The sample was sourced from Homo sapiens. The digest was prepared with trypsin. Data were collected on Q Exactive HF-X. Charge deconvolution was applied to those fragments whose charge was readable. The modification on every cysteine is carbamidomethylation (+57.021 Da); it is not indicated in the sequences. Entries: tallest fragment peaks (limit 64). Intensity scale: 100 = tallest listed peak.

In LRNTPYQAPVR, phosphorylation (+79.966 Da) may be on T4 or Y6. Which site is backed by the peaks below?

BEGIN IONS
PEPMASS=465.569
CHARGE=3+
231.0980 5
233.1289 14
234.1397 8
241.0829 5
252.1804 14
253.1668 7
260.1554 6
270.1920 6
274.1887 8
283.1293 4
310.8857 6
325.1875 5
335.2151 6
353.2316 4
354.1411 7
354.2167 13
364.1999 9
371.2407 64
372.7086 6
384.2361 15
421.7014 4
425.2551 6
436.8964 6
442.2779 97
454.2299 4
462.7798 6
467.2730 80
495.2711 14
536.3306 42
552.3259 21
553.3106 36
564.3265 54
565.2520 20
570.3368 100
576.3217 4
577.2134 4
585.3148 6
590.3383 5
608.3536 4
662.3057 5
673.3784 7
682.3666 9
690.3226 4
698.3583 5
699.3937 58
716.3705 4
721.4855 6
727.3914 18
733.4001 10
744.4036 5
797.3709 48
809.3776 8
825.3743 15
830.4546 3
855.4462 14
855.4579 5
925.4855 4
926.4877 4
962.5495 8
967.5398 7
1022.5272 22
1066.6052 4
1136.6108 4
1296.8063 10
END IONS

The ion evidence from b4 at 565.2520, b5 at 662.3057 and y6 at 733.4001 matches a modified T4 and not a modification on Y6. Result: site T4, LRNT(+79.97)PYQAPVR.

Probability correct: 0.99
Peak assignments: 274.1887 [y2]; 371.2407 [y3]; 442.2779 [y4]; 570.3368 [y5]; 733.4001 [y6]; 830.4546 [y7]; 270.1920 [b2]; 384.2361 [b3]; 565.2520 [b4]; 283.1293 [b4++]; 662.3057 [b5]; 825.3743 [b6]; 353.2316 [y3-H2O]; 354.2167 [y3-NH3]; 425.2551 [y4-NH3]; 553.3106 [y5-NH3]; 716.3705 [y6-NH3]; 252.1804 [b2-H2O]; 253.1668 [b2-NH3]; 467.2730 [b4-H3PO4]; 234.1397 [b4-H3PO4++]; 564.3265 [b5-H3PO4]; 727.3914 [b6-H3PO4]; 364.1999 [b6-H3PO4++]; 855.4462 [b7-H3PO4]; 926.4877 [b8-H3PO4]; 797.3709 [a6]